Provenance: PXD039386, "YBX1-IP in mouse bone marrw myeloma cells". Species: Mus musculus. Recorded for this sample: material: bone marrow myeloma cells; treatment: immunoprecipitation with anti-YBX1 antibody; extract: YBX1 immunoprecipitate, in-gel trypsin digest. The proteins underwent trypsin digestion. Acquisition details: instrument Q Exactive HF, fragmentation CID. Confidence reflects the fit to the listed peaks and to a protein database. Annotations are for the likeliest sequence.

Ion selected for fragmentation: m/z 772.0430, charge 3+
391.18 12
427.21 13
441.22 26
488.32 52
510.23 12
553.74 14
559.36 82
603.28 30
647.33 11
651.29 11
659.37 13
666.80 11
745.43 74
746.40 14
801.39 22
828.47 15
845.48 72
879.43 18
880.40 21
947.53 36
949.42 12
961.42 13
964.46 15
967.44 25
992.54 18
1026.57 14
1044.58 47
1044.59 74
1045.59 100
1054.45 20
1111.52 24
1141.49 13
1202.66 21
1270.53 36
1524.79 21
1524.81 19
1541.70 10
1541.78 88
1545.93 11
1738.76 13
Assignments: y4 (488.32), y5 +A (559.36), y6 +W (745.43), y8 +TT (947.53), y9 +P (1044.59), b3 +VFH(cam) (441.22), b6 +YFE (880.40), b8 +SS (1054.45), b9 +S (1141.49), b10 +E (1270.53), y7-H2O (828.47), y9-H2O (1026.57), b7-H2O (949.42)
Best match: VFH(cam)YFESSSEPTTWASIIR
Estimated confidence: 0.55
Not ruled out: (cam)-VFHYFESSSEPTTWASIIR (0.15)